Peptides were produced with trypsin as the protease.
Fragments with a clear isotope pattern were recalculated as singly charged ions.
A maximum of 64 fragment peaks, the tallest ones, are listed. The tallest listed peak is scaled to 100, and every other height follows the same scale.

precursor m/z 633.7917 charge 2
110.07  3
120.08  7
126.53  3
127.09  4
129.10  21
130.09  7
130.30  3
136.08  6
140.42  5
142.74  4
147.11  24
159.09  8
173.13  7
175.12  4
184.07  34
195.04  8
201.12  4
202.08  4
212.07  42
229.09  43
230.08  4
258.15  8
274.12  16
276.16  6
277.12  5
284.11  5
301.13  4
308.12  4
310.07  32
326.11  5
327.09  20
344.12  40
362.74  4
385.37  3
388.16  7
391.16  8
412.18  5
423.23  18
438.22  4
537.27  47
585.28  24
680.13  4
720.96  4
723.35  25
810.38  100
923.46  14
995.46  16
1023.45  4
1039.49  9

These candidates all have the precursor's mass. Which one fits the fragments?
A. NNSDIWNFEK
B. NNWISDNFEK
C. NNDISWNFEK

Candidate C, NNDISWNFEK. How many b and y ions does each candidate match? 6 for A, 5 for B and 9 for C.

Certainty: high
Labelled peaks:
m/z 120.08: Imm-F
m/z 129.10: y1-H2O
m/z 130.09: y1-NH3
m/z 147.11: y1
m/z 159.09: Imm-W
m/z 173.13: int(IS-CO)
m/z 201.12: int(IS)
m/z 202.08: int(ND-CO)
m/z 212.07: b2-NH3
m/z 229.09: b2
m/z 230.08: int(ND)
m/z 258.15: y2-H2O
m/z 274.12: int(SW)
m/z 276.16: y2
m/z 277.12: int(FE)
m/z 301.13: int(WN)
m/z 326.11: b3-H2O
m/z 327.09: b3-NH3
m/z 344.12: b3
m/z 388.16: int(SWN)
m/z 391.16: int(NFE)
m/z 423.23: y3
m/z 537.27: y4
m/z 723.35: y5
m/z 810.38: y6
m/z 923.46: y7